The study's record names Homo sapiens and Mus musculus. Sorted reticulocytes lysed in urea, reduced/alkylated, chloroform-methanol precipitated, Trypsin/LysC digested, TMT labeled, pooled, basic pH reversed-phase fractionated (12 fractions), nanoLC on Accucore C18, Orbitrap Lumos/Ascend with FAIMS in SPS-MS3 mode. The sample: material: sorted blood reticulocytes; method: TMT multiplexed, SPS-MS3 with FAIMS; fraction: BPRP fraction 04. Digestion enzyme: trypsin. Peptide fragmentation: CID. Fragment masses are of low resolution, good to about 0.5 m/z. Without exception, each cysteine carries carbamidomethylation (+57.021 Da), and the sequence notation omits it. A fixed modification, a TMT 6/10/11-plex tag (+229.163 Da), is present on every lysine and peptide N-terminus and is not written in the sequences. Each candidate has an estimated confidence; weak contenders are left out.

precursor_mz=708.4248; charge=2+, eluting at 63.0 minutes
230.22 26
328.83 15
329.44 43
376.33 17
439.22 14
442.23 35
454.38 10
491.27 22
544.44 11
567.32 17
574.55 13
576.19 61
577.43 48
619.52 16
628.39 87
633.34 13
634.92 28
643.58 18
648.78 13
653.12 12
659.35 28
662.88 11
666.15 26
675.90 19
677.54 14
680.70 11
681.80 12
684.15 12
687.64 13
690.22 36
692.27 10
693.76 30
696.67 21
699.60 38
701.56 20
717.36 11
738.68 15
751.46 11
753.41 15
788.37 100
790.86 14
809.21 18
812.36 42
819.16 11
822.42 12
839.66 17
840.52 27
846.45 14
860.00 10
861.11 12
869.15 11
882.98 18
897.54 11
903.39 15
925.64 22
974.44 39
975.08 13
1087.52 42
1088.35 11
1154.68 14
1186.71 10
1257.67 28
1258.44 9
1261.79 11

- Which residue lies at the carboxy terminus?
  That is arginine (R).

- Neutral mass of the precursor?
  1414.835 Da; that is (m/z − 1.00728) times 2.

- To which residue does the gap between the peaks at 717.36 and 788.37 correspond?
  A residue mass of 71.04, that of alanine (A), matches the observed gap of 71.01.

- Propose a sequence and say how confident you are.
  VLADALLTQSR
Confidence: secure
Other candidates: none in contention

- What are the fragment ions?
  y4 = 491.27, y6 = 717.36, y7 = 788.37, y8 = 903.39, y9 = 974.44, y10 = 1087.52, y10 2+ = 544.44, b1 = 329.44, b2 = 442.23, b4 = 628.39, b6 = 812.36, b7 = 925.64, b9 = 1154.68, p-H2O 2+ = 699.60, y10 M+1 = 1088.35

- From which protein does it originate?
  tRNA (guanosine(18)-2'-O)-methyltransferase TARBP1 (Tarbp1, E9Q368, Mus musculus), residues 4 to 14.

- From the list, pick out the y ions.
  y4, y6, y7, y8, y9 and y10.

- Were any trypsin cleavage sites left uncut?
  It has none.